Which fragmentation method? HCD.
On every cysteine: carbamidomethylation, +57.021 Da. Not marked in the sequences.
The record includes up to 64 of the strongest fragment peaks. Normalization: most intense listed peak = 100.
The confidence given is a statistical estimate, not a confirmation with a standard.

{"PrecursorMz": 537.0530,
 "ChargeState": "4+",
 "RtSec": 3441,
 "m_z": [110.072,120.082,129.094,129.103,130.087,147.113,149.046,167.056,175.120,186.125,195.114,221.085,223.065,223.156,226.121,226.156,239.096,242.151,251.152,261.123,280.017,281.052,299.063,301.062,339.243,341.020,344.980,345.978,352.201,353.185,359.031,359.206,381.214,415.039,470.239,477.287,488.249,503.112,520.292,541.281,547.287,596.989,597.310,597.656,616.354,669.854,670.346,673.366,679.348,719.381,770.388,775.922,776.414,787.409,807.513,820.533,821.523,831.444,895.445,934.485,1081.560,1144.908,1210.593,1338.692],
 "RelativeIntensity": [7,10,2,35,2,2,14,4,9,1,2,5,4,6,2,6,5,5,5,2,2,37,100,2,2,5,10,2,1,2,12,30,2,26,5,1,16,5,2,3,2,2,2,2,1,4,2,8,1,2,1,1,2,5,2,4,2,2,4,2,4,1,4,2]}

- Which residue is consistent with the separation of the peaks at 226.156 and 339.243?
  Observed 113.087, residue mass 113.084, matched to leucine or isoleucine (L/I).

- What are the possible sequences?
  PKIQQLVKEFFNGKEPSR
Confidence: almost certain, 99%

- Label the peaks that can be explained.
  120.082: immonium F, 175.120: y1, 226.156: b2, 339.243: b3, 359.206: y3, 470.239: y4-H2O, 488.249: y4, 541.281: y9^2, 669.854: y11^2, 673.366: y6, 719.381: y12^2, 770.388: y7-NH3, 775.922: y13^2, 787.409: y7, 807.513: b7, 831.444: y14-NH3^2, 934.485: y8, 1081.560: y9, 1210.593: y10, 1338.692: y11

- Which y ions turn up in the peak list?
  y1, y3, y4, y6, y7, y8, y9, y10, y11, y12 and y13.

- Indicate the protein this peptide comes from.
  Endoplasmic reticulum chaperone BiP (HSPA5, P11021), residues 369 to 386.